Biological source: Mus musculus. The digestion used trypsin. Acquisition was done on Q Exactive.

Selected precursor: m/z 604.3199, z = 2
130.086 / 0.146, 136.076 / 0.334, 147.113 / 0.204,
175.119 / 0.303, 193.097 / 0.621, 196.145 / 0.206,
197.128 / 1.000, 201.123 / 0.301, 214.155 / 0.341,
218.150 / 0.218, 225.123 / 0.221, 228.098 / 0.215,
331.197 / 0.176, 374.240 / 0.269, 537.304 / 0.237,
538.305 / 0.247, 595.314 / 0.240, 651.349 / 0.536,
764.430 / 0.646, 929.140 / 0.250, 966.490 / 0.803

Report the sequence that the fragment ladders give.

Charge 2+ and m/z 604.3199 put the neutral mass of the precursor at 1206.625 Da.

Starting from water plus a proton (19.018), the y series reads from the C-terminus:
y1 147.113: +128.095 = K
y2 218.150: +71.037 = A
y(n) 374.240: +156.090 = a gap consistent with R, or G + V
y(n) 537.304: +163.064 = Y
y(n) 651.349: +114.045 = N
y(n) 764.430: +113.081 = L/I
y(n) 966.490: +202.060 = a gap consistent with A + M, or D + S
MH+ minus the last y ion: 241.14 = a gap consistent with L/I + Q

Sequence with mass gaps: <241.14><202.060>LNY<156.090>AK. L is written for L/I.

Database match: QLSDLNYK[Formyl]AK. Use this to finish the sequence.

Gap 241.14 -> QL (241.143)
Gap 202.060 -> SD (202.059)
Gap 156.090 -> K[Formyl] (156.090)
The peptide's calculated mass is 1206.624 Da.

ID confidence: 90%
Peak assignments: y8 = 966.490 | y6 = 764.430 | y5 = 651.349 | a2 = 214.155 | Y immonium = 136.076 | y2-NH3 = 201.123 | y3 = 374.240 | parent-H2O++ = 595.314 | y4 = 537.304 | b2-NH3 = 225.123 | y2 = 218.150 | y1 = 147.113 | y1-NH3 = 130.086